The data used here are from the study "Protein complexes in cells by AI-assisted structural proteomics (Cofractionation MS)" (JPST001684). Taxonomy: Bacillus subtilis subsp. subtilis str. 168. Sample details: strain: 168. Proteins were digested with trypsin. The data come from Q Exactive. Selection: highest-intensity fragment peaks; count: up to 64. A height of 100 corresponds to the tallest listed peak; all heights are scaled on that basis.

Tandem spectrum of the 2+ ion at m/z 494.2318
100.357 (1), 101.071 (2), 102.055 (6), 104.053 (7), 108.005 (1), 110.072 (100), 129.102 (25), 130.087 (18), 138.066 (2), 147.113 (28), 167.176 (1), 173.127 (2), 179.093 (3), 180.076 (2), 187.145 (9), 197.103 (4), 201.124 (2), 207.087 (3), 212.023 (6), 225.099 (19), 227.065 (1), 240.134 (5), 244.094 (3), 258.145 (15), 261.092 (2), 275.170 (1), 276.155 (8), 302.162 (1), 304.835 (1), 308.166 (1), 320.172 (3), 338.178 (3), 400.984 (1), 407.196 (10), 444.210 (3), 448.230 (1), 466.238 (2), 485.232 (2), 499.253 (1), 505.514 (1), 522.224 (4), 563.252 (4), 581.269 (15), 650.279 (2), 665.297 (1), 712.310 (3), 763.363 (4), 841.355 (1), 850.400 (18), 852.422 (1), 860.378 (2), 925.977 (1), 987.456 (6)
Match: HSIQDMEK 0.99
Modifications: none | Elemental formula: C40H66N12O15S | Calculated monoisotopic mass: 986.4491 Da | Precursor error: -0.1 ppm | Explained intensity: 87% | From protein: Chromosome partition protein Smc (smc, P51834) | Location: 705-712 | Measured neutral mass: 986.449 Da
Ion assignments:
y1 +K 147.113
y2 +E 276.155
y3 +M 407.196
y4 +D 522.224
y5 +Q 650.279
y6 +I 763.363
y7 +S 850.400
b2 +HS 225.099
b3 +I 338.178
b4 +Q 466.238
b5 +D 581.269
b6 +M 712.310
b7 +E 841.355
y1-H2O 129.102
y1-NH3 130.087
y2-H2O 258.145
b2-H2O 207.087
b3-H2O 320.172
b4-H2O 448.230
b5-H2O 563.252
a2 197.103
precursor-H2O^2+ 485.232
precursor 987.456
int. SI-CO 173.127
int. SI 201.124
int. QD 244.094
int. ME 261.092
int. SIQD 444.210
Q immonium 101.071
E immonium 102.055
M immonium 104.053
H immonium 110.072